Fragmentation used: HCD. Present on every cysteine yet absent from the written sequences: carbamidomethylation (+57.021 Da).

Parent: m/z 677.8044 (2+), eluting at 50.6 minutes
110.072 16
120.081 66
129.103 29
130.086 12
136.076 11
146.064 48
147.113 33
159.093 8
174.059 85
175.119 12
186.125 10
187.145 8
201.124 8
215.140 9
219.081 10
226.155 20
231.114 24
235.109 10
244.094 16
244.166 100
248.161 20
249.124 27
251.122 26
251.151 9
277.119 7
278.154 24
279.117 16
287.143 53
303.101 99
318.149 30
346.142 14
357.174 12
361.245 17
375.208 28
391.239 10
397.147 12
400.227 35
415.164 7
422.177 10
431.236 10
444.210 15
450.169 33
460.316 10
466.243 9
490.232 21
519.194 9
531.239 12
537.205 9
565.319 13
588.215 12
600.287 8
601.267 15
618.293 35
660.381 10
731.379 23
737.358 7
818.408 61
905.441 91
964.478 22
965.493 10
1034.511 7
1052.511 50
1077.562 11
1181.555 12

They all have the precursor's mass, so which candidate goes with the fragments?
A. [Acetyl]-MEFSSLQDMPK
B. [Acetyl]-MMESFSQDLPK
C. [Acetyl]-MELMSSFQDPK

A - [Acetyl]-MEFSSLQDMPK. Matches (b and y ions) = 14 for A, 4 for B and 6 for C.

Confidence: 99%
Ions assigned:
147.113,y1
244.166,y2
375.208,y3
490.232,y4
618.293,y5
731.379,y6
818.408,y7
905.441,y8
1052.511,y9
1181.555,y10
174.059,b1
303.101,b2
450.169,b3
537.205,b4
129.103,y1-H2O
130.086,y1-NH3
226.155,y2-H2O
600.287,y5-H2O
601.267,y5-NH3
519.194,b4-H2O
146.064,a1
422.177,a3
201.124,internal SL
235.109,internal FS
244.094,internal QD
249.124,internal EF-CO
277.119,internal EF
444.210,internal SLQD
120.081,immonium F